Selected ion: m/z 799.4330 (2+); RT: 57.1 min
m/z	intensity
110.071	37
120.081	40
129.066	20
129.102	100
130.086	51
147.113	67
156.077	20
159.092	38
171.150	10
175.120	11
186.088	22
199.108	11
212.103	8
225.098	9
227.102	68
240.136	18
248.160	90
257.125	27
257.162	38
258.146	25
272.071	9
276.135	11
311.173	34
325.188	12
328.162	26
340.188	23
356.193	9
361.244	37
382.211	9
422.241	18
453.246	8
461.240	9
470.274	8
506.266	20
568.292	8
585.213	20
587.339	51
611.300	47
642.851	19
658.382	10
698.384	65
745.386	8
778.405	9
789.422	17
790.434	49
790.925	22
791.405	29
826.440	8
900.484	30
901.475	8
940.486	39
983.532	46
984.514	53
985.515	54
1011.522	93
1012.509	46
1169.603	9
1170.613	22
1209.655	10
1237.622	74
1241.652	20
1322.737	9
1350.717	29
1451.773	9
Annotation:
mz,ion
129.066,internal GA
129.102,y1-H2O
130.086,y1-NH3
147.113,y1
171.150,a2
186.088,internal AN
199.108,internal PE-CO
227.102,internal PE
248.160,y2
257.125,internal ANA
340.188,internal PEL
361.244,y3
453.246,b4-NH3
470.274,b4
506.266,b10++
587.339,y5
642.851,y12++
658.382,y6
698.384,b6
790.434,parent-H2O++
790.925,parent-NH3++
826.440,b8
900.484,y9
940.486,b9
983.532,a10
1011.522,b10
1237.622,b12
1350.717,b13
1451.773,b14
Rank 1: VVDRIDGANAPELTK
Estimated probability: 99%
Modifications: none | Chemical formula: C68H116N20O24 | Mass error: +2.7 ppm | Intensity explained: 60% | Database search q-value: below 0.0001 | Species: Nematostella vectensis | Measured neutral mass: 1596.851 Da | Stretches of unproven order: V1-D3, I5-D6, G7-A8, P11-E12

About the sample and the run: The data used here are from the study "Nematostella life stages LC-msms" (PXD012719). Biological source: Nematostella vectensis. Protease used: trypsin. Acquired on Q Exactive with HCD.